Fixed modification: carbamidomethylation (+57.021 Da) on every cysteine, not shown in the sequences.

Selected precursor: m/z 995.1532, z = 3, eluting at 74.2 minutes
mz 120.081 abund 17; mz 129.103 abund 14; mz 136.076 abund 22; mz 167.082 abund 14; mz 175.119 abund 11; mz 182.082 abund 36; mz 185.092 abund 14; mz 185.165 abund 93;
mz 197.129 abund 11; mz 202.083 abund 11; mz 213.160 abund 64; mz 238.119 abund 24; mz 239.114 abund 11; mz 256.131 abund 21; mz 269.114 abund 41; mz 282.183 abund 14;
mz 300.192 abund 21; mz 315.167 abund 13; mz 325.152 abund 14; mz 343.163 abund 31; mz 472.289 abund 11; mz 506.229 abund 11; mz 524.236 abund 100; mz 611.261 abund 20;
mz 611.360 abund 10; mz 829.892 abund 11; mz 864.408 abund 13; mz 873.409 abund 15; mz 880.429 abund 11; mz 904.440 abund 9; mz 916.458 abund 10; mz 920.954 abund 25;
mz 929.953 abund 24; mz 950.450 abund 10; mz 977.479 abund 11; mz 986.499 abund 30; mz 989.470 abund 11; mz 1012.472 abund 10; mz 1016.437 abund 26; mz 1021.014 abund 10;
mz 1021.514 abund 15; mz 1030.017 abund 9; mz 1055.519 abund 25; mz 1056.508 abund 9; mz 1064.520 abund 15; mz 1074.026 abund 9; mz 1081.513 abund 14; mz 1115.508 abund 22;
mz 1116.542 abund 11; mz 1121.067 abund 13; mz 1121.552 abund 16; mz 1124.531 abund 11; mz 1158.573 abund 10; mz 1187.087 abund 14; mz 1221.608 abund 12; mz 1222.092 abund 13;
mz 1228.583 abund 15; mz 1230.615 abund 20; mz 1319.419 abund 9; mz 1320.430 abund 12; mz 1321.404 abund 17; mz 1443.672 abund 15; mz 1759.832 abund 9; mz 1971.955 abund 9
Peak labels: 182.082 [y1 +Y]; 269.114 [y2 +S]; 524.236 [y5 +PSA]; 611.261 [y6 +S]; 1012.472 [y10]; 213.160 [b2 +VL]; 300.192 [b3 +S]; 1021.514 [b10]; 1158.573 [b11 +H]; 829.892 [b15++]; 873.409 [b16++ +S]; 929.953 [b17++ +L]; 1971.955 [b18 +I]; 986.499 [b18++]; 1030.017 [b19++ +S]; 1187.087 [b22++ +SIN]; 1230.615 [b23++ +S]; 506.229 [y5-H2O]; 1221.608 [y12-NH3]; 282.183 [b3-H2O]; 904.440 [b9-H2O]; 864.408 [b16-H2O++]; 920.954 [b17-H2O++]; 977.479 [b18-H2O++]; 1021.014 [b19-H2O++]; 1064.520 [b20-H2O++]; 1121.067 [b21-H2O++]; 1222.092 [b23-NH3++]; 185.165 [a2]; 989.470 [p-NH3+++]; 167.082 [int(SP-H2O)]; 185.092 [int(SP)]; 202.083 [int(NS)]; 238.119 [int(PSA-H2O)]; 256.131 [int(PSA)]; 315.167 [int(SIN)]; 343.163 [int(SPSA)]; 120.081 [immonium F]; 136.076 [immonium Y]
Putative peptide: VLSFSSVSDVHSHFESLISSINSPSASY - very likely, 90%
Modified residues: none | Elemental formula: C132H199N33O46 | Share of listed intensity explained: 72% | Protein: Leukocyte elastase inhibitor isoform X1 (serpinb1, A0AC58I2K6) | Species: Danio rerio | Order not fixed by the main ion series: V1-L2, F4-V10, S12-E15, S20-N22, P24-A26

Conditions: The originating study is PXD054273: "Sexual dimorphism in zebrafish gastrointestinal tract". The sample was prepared from Danio rerio. The digestion used trypsin. Peptides were fragmented with HCD and the spectra were recorded on Q Exactive HF.